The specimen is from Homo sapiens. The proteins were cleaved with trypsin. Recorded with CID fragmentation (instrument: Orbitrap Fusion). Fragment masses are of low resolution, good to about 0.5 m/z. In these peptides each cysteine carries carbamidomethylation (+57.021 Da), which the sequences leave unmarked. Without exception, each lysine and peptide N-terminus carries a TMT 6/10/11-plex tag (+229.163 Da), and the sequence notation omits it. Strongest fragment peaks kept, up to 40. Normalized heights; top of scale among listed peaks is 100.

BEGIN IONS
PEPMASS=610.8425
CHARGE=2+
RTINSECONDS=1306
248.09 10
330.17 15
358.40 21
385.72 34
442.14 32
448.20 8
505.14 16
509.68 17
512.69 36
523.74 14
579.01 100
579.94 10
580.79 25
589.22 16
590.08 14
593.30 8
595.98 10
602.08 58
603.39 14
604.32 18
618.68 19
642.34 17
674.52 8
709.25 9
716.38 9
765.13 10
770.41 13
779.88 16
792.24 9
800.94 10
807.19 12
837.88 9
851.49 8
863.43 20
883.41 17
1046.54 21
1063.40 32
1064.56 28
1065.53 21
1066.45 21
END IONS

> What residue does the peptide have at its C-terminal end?
Arginine, R.

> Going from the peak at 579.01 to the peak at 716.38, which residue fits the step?
The distance between the peaks is 137.37, which fits the residue mass of histidine (H), 137.06.

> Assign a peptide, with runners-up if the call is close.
{"QFHQLYR": 0.99}

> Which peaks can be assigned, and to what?
ion	m/z
y4+	579.01
y5+	716.38
y6+	863.43
b1+	358.40
b2+	505.14
b3+	642.34
b4+	770.41
b4++	385.72
b5+	883.41
b5++	442.14
b6+	1046.54
a1+	330.17
precursor-H2O++	602.08
y4+ 13C	579.94

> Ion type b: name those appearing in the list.
b1, b2, b3, b4, b5 and b6.

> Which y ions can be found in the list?
y4, y5 and y6.

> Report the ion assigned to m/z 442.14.
Identity of m/z 442.14: b5++ - the first 5 residues (QFHQL), charge 2+.